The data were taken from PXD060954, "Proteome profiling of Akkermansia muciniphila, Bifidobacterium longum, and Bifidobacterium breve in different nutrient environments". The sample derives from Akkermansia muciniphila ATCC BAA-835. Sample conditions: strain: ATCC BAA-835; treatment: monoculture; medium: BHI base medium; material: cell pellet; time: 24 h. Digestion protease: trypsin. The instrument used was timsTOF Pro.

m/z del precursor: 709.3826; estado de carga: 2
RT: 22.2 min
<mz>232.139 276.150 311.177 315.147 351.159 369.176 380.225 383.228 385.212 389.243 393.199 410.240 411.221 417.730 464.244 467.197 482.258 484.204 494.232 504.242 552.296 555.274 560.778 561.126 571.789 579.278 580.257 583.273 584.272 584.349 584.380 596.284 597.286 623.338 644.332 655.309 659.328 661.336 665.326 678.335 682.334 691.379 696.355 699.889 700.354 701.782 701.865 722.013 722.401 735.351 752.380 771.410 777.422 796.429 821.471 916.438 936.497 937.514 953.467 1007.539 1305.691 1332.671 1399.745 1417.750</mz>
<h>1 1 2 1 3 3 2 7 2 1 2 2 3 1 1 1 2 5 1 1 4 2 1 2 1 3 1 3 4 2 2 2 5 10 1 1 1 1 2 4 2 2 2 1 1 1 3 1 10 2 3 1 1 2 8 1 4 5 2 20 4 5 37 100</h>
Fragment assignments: {"y2": 276.150, "y3": 389.243, "y4": 552.296, "y5": 623.338, "y6": 722.401, "y7": 821.471, "y8": 936.497, "y9": 1007.539, "b4": 411.221, "b5": 482.258, "b6": 597.286, "b7": 696.355, "y12-NH3^2+": 644.332, "b5-H2O": 464.244, "b6-H2O": 579.278, "b6-NH3": 580.257, "b7-H2O": 678.335, "b8-H2O": 777.422, "a4": 383.228, "parent": 1417.750, "internal-Q(-nh3)SVA": 369.176}
Suggested sequence: LQ(-nh3)SVADVVAYIEK (70%)
Observed mass: 1416.751 Da